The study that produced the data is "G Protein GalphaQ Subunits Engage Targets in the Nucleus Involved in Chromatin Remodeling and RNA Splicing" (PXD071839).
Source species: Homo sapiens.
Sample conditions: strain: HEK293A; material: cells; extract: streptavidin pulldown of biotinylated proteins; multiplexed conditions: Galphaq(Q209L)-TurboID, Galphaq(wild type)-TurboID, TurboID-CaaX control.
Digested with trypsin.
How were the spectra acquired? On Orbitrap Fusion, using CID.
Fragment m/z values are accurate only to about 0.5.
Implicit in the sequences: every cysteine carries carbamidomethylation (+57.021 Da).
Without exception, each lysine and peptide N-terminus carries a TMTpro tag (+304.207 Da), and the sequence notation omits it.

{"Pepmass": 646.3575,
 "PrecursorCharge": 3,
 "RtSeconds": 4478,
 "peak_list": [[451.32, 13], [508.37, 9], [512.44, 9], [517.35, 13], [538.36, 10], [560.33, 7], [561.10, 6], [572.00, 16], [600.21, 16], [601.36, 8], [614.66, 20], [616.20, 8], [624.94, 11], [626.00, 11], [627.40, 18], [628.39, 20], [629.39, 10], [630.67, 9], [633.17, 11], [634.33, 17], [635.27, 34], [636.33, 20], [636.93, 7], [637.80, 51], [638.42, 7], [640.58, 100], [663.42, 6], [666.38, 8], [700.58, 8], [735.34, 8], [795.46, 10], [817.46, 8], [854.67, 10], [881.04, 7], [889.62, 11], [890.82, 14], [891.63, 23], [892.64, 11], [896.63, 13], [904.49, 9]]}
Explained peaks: 640.58 -> prec-H2O+++, 572.00 -> b8++, 896.63 -> y5+, 451.32 -> y1+, 517.35 -> y6++, 795.46 -> y4+, 538.36 -> y2+, 512.44 -> b7-H2O++, 904.49 -> b6+, 666.38 -> y3+, 817.46 -> b5+, 700.58 -> b10++
Leading candidate: AQEALSHTEQSK
Confidence: 0.99
Precursor error: -0.2 ppm
Explained intensity: 36%
Source protein: Huntingtin-interacting protein 1-related protein (HIP1R, O75146)
Position in protein: 531-542
Neutral mass: 1936.051 Da
Residues whose order the peaks leave open: A1-L5